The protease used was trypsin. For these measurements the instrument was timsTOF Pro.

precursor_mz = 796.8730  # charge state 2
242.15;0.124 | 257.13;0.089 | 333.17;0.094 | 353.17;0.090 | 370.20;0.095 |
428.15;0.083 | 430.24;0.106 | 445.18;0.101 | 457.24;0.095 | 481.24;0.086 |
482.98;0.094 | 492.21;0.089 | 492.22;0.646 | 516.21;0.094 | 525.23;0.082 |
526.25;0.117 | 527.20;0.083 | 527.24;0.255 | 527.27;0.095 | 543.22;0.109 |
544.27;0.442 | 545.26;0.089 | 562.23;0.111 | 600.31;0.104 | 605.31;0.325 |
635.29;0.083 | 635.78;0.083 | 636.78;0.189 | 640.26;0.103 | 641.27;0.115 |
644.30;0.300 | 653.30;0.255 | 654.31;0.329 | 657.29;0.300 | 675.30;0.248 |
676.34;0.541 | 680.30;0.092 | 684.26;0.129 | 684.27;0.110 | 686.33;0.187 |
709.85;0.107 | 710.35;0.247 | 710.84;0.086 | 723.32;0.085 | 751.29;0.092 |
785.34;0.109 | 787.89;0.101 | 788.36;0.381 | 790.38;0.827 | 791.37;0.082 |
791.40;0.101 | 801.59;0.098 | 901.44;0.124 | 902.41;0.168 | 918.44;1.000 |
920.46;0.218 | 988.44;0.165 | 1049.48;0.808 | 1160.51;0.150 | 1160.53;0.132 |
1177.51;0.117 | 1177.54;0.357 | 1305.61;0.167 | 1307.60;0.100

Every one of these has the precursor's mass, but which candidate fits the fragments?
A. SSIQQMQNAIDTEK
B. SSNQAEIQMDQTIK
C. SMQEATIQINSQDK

SSIQQMQNAIDTEK, labeled A.

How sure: almost certain, 99%
Peak annotations: 918.44 = y8; 790.38 = y7; 1049.48 = y9; 492.22 = y4; 676.34 = y6; 544.27 = b5; 788.36 = prec-17^2; 1177.54 = y10; 605.31 = y5; 644.30 = y11-18^2; 657.29 = b6-18; 527.24 = b5-17; 653.30 = y11^2; 675.30 = b6; 1305.61 = y11; 988.44 = b9; 1160.53 = y10-17; 242.15 = internal IQ; 526.25 = b5-18; 785.34 = b7-18; 709.85 = y12^2; 445.18 = internal MQNA; 370.20 = internal IQQ; 457.24 = internal SIQQ